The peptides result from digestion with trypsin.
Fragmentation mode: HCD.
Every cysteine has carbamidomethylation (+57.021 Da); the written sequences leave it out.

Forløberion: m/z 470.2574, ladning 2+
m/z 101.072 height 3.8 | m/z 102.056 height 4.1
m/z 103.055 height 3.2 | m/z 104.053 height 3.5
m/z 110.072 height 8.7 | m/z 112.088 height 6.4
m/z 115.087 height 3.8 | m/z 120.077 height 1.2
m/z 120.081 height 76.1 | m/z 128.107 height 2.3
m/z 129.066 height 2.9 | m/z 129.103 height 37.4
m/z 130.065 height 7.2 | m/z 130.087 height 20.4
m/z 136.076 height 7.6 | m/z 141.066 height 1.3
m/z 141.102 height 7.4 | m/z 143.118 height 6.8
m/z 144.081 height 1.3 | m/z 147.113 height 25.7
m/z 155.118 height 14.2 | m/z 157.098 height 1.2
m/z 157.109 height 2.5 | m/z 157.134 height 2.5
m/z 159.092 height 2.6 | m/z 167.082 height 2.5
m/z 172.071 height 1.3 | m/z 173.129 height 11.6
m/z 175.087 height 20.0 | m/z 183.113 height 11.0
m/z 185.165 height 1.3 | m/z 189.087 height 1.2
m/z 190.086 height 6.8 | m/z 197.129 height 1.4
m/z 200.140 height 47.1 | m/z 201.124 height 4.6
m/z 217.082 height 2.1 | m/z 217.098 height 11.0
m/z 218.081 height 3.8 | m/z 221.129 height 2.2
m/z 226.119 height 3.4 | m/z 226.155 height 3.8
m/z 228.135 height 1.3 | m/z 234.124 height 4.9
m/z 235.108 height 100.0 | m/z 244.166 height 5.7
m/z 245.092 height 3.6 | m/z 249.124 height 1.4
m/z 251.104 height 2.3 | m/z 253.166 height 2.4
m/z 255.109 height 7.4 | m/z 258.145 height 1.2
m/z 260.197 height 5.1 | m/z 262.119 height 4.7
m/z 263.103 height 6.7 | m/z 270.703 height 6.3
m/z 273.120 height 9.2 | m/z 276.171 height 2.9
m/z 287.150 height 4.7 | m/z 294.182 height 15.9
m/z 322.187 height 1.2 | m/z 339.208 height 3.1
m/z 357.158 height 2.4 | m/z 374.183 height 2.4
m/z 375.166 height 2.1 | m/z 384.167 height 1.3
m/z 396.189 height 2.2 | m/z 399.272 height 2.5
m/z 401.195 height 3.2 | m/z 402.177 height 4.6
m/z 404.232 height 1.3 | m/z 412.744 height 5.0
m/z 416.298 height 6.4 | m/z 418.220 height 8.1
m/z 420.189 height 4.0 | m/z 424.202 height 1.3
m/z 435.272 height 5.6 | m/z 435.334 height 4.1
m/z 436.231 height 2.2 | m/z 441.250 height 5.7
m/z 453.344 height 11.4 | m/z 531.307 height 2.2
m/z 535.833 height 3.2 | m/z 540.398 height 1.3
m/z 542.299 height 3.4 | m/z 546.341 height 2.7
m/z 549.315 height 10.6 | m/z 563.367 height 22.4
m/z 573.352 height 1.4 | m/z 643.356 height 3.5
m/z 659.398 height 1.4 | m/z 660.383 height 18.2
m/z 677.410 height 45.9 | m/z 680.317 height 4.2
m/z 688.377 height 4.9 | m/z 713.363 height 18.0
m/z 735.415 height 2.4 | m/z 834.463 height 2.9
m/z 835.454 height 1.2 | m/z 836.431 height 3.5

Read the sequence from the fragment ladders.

A neutral mass of 938.500 Da follows from the precursor at m/z 470.2574 with charge 2+.

From the C-terminus, the y series, with water plus one proton (19.018) as its origin:
y1 147.113: +128.095 = K
y2 260.197: +113.084 = L/I
y3 416.298: +156.101 = R
y4 563.367: +147.069 = F
y5 677.410: +114.043 = N
Interval from the last y ion to the full peptide (MH+): 262.10 = possibly D + F, or M + M

Stepping through the b ions from the N-terminus, beginning from a proton (1.007):
b2 263.103: +262.096 = possibly D + F, or M + M
b? 680.317: +417.214 = an open gap
Going from the last b ion to the whole peptide (MH+ minus water): 241.18 = possibly K + L/I

These steps get as far as [262.096 Da]NFRLK, leaving the gaps open. Mass does not tell L from I, so L stands for either.

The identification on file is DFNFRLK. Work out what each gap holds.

262.096 = DF (calculated 262.095)
Calculated mass 938.497 Da; observed 938.500 Da.

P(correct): 99%
Identified fragments: {"imm R-NH3": 112.088, "imm F": 120.081, "y1-H2O+": 129.103, "y1-NH3+": 130.087, "y1+": 147.113, "internal FN-CO": 234.124, "a2+": 235.108, "b2-H2O+": 245.092, "y2+": 260.197, "internal FN": 262.119, "b2+": 263.103, "y5++": 339.208, "y3-NH3+": 399.272, "y6-NH3++": 404.232, "y6++": 412.744, "y3+": 416.298, "internal NFR": 418.220, "internal NFRL": 531.307, "y4-NH3+": 546.341, "y4+": 563.367, "y5-NH3+": 660.383, "y5+": 677.410, "b5+": 680.317}